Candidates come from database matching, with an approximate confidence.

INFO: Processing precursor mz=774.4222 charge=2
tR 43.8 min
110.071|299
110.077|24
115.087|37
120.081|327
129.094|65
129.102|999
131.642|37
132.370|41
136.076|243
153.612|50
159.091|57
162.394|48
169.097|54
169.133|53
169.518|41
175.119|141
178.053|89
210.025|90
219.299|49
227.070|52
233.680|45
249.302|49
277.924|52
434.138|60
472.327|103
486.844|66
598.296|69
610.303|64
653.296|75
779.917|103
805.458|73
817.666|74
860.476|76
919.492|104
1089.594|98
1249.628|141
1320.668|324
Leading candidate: VKAC(+57.02)GLNFADLLAR
Est. probability: 99%
Other possibilities: n/a
Modifications: carbamidomethylation on C4 | Chemical formula: C68H114N20O19S | Precursor mass error: +0.6 ppm | Explained intensity: 30% | Cleavages seen: 7 of 13 | Residues the ladder does not order: V1-K2, G5-L6, F8-D10, L11-A13
Fragment annotation:
- 120.081: immonium F
- 175.119: y1
- 472.327: y4
- 805.458: y7
- 919.492: y8
- 1089.594: y10
- 1249.628: y11
- 1320.668: y12

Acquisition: The sample was taken from Salmo salar. Recorded for this sample: material: skin mucus; time: 7 weeks of feeding. The protein sample was treated with trypsin for digestion. MS instrument: Q Exactive | fragmentation: HCD.